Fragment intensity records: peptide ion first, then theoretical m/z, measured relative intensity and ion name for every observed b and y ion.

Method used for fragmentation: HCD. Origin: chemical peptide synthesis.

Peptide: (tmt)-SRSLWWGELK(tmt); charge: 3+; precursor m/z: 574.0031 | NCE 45
237.155	27	b2(2+)
280.671	17	b3(2+)
317.202	11	b1
337.213	4	b4(2+)
376.276	100	y1
430.253	5	b5(2+)
489.360	55	y2
551.803	8	b7(2+)
618.402	16	y3
673.419	14	b4
675.424	66	y4
859.499	13	b5
861.503	26	y5
1102.599	7	b7
1231.642	12	b8

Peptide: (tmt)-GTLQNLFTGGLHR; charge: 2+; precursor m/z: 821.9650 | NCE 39
175.119	100	y1
287.192	26	b1
312.178	18	y2
388.239	44	b2
425.262	5	y3
501.323	31	b3
539.305	15	y5
629.382	38	b4
640.353	13	y6
734.909	5	b12(2+)
743.425	49	b5
787.421	21	y7
856.509	41	b6
900.505	13	y8
1003.577	21	b7
1014.548	23	y9
1104.625	8	b8
1142.607	21	y10
1161.646	8	b9
1218.668	23	b10
1255.691	15	y11
1331.752	18	b11
1356.738	10	y12
1468.811	10	b12

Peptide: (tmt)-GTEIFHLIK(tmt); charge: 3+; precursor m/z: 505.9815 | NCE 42
287.192	4	b1
370.255	8	y4(2+)
376.276	72	y1
388.239	10	b2
457.750	11	b6(2+)
489.360	84	y2
514.292	1	b7(2+)
517.282	100	b3
602.444	39	y3
630.366	72	b4
739.503	7	y4
777.434	47	b5
886.571	1	y5
914.493	1	b6

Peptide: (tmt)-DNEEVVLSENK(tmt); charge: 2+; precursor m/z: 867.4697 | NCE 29
345.197	96	b1
376.276	67	y1
459.240	32	b2
490.319	100	y2
588.283	56	b3
619.361	29	y3
706.393	99	y4
717.325	76	b4
816.394	68	b5
819.477	69	y5
915.462	60	b6
918.546	43	y6
1017.614	21	y7
1028.546	34	b7
1115.578	8	b8
1146.657	11	y8
1244.621	2	b9

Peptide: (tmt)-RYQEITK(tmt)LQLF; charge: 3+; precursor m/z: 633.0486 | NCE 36
166.086	41	y1
193.639	8	b1(2+)
275.171	5	b2(2+)
279.170	15	y2
339.200	8	b3(2+)
386.271	10	b1
403.722	51	b4(2+)
510.787	10	b6(2+)
549.335	10	b2
677.393	10	b3
689.416	72	b7(2+)
745.958	59	b8(2+)
806.436	21	b4
809.988	100	b9(2+)
866.530	8	b10(2+)
877.571	10	y5
919.520	10	b5
978.619	28	y6
1020.568	15	b6
1091.703	10	y7

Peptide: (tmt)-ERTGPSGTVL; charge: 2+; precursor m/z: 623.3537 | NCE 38
132.102	9	y1
231.170	21	y2
359.213	6	b1
385.722	4	b5(2+)
429.238	7	b6(2+)
444.251	2	y9(2+)
457.748	13	b7(2+)
508.272	100	b8(2+)
515.314	5	b2
557.806	56	b9(2+)
573.324	2	y6
616.362	1	b3
630.346	2	y7
673.383	2	b4
857.468	2	b6
887.495	4	y9
914.489	4	b7
1015.537	12	b8
1114.605	2	b9

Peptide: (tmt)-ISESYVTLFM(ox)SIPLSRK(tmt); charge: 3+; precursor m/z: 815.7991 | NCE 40
266.692	8	y2(2+)
310.208	3	y3(2+)
343.254	50	b1
376.276	54	y1
415.276	30	y5(2+)
430.286	20	b2
471.819	19	y6(2+)
559.329	40	b3
619.409	9	y3
646.361	68	b4
732.493	5	y4
809.424	100	b5
829.546	83	y5
908.493	57	b6
942.630	11	y6
1009.540	57	b7
1029.662	25	y7
1122.624	19	b8
1176.697	2	y8
1269.693	6	b9

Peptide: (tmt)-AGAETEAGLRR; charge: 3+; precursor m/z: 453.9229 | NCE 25
175.119	32	y1
251.166	3	y4(2+)
286.685	100	y5(2+)
301.207	3	b1
351.206	4	y6(2+)
358.229	3	b2
401.730	64	y7(2+)
429.266	13	b3
501.326	9	y4
530.281	11	y10(2+)
558.308	54	b4
593.325	49	b10(2+)
659.356	21	b5
701.405	3	y6
788.399	44	b6

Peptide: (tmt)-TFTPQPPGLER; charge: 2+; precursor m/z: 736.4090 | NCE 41
175.119	100	y1
304.162	5	y2
331.218	84	b1
474.267	8	y4
478.286	70	b2
571.320	17	y5
579.334	99	b3
668.373	79	y6
796.431	6	y7
804.445	74	b5
893.484	98	y8
994.532	18	y9
1141.600	31	y10
1297.699	17	b10